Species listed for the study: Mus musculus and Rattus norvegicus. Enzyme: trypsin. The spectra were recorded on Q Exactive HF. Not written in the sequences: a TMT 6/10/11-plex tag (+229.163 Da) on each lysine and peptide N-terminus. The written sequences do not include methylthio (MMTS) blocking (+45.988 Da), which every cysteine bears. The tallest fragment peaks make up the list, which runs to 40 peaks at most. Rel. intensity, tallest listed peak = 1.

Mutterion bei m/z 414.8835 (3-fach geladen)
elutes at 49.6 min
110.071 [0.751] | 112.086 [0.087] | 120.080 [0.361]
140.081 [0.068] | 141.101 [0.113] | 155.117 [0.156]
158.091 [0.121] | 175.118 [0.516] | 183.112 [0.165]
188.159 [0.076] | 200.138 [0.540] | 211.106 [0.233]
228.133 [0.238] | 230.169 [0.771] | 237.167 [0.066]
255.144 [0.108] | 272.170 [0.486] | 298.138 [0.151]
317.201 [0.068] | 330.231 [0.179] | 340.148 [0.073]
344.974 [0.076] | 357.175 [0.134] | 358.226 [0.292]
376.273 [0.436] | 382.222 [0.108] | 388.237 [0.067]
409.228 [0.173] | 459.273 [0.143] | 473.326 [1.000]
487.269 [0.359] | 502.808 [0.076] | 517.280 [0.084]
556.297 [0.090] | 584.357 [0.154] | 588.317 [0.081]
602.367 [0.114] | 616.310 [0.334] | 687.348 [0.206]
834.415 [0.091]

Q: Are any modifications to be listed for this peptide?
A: No, none to report.

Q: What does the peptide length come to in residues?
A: The peptide has 8 residues.

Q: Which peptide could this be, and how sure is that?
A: QEEAFHPR [0.99]

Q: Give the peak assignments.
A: 175.118 y_1; 272.170 y_2; 409.228 y_3; 556.297 y_4; 358.226 b_1; 487.269 b_2; 616.310 b_3; 687.348 b_4; 834.415 b_5; 158.091 y_1-NH3; 255.144 y_2-NH3; 330.231 a_1; 459.273 a_2; 588.317 a_3; 110.071 imm. H; 112.086 imm. R-NH3; 120.080 imm. F; 230.169 tag ion

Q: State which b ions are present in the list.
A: b1, b2, b3, b4 and b5.

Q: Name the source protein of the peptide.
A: Partitioning defective 3 homolog (Pard3, Q99NH2, Mus musculus), residues 547 to 554 (shared; other genes: 1).

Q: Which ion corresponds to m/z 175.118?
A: The peak at m/z 175.118 belongs to y_1, i.e. the last residue (R), charge 1+.